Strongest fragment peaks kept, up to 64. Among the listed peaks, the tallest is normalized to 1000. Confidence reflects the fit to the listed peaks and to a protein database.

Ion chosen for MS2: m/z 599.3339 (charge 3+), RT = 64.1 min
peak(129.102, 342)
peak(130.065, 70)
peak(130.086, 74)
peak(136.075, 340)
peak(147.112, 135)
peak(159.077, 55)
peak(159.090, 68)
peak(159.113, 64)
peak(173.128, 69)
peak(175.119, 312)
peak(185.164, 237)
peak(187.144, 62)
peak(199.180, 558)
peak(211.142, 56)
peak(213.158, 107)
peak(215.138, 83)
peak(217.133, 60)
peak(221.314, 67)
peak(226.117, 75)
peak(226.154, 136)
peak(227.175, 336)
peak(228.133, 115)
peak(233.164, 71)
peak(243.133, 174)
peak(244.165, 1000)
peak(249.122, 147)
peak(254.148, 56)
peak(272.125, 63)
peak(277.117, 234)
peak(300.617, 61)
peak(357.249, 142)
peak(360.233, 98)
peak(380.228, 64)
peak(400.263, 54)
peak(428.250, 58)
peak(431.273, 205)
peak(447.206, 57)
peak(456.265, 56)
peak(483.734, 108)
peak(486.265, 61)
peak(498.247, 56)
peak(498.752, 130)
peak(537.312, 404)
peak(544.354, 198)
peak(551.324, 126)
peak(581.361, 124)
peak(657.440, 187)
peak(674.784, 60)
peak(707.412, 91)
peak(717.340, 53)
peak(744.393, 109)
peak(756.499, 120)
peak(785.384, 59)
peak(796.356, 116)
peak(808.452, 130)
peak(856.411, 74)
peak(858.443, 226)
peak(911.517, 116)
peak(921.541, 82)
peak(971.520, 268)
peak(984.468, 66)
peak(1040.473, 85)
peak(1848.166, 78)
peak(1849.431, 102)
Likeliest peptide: DANKFGYPFVIIAGKR (confidence 99%)
Molecular formula: C85H130N22O21; Calculated monoisotopic mass: 1794.9781 Da; Cleavages seen: 8 of 15; Organism: Homo sapiens; Observed mass: 1794.980 Da; Stretches of unproven order: D1-Y7, G14-K15
Ion assignments:
peak(129.102, 342) "unassigned"
peak(130.065, 70) "unassigned"
peak(130.086, 74) "unassigned"
peak(136.075, 340) "immonium Y"
peak(147.112, 135) "unassigned"
peak(159.077, 55) "a2"
peak(159.090, 68) "unassigned"
peak(159.113, 64) "unassigned"
peak(173.128, 69) "unassigned"
peak(175.119, 312) "y1"
peak(185.164, 237) "unassigned"
peak(187.144, 62) "unassigned"
peak(199.180, 558) "unassigned"
peak(211.142, 56) "unassigned"
peak(213.158, 107) "unassigned"
peak(215.138, 83) "unassigned"
peak(217.133, 60) "unassigned"
peak(221.314, 67) "unassigned"
peak(226.117, 75) "unassigned"
peak(226.154, 136) "unassigned"
peak(227.175, 336) "unassigned"
peak(228.133, 115) "unassigned"
peak(233.164, 71) "unassigned"
peak(243.133, 174) "unassigned"
peak(244.165, 1000) "unassigned"
peak(249.122, 147) "unassigned"
peak(254.148, 56) "unassigned"
peak(272.125, 63) "unassigned"
peak(277.117, 234) "unassigned"
peak(300.617, 61) "unassigned"
peak(357.249, 142) "unassigned"
peak(360.233, 98) "y3"
peak(380.228, 64) "unassigned"
peak(400.263, 54) "unassigned"
peak(428.250, 58) "unassigned"
peak(431.273, 205) "y4"
peak(447.206, 57) "b8++"
peak(456.265, 56) "unassigned"
peak(483.734, 108) "unassigned"
peak(486.265, 61) "unassigned"
peak(498.247, 56) "unassigned"
peak(498.752, 130) "unassigned"
peak(537.312, 404) "unassigned"
peak(544.354, 198) "y5"
peak(551.324, 126) "unassigned"
peak(581.361, 124) "unassigned"
peak(657.440, 187) "y6"
peak(674.784, 60) "unassigned"
peak(707.412, 91) "unassigned"
peak(717.340, 53) "unassigned"
peak(744.393, 109) "unassigned"
peak(756.499, 120) "y7"
peak(785.384, 59) "unassigned"
peak(796.356, 116) "b7"
peak(808.452, 130) "unassigned"
peak(856.411, 74) "unassigned"
peak(858.443, 226) "unassigned"
peak(911.517, 116) "unassigned"
peak(921.541, 82) "unassigned"
peak(971.520, 268) "unassigned"
peak(984.468, 66) "unassigned"
peak(1040.473, 85) "b9"
peak(1848.166, 78) "unassigned"
peak(1849.431, 102) "unassigned"

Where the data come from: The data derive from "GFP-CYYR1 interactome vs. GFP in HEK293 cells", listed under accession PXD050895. The sample was sourced from Homo sapiens. The digest was prepared with trypsin. The spectra come from Q Exactive HF-X, and fragmentation was by HCD.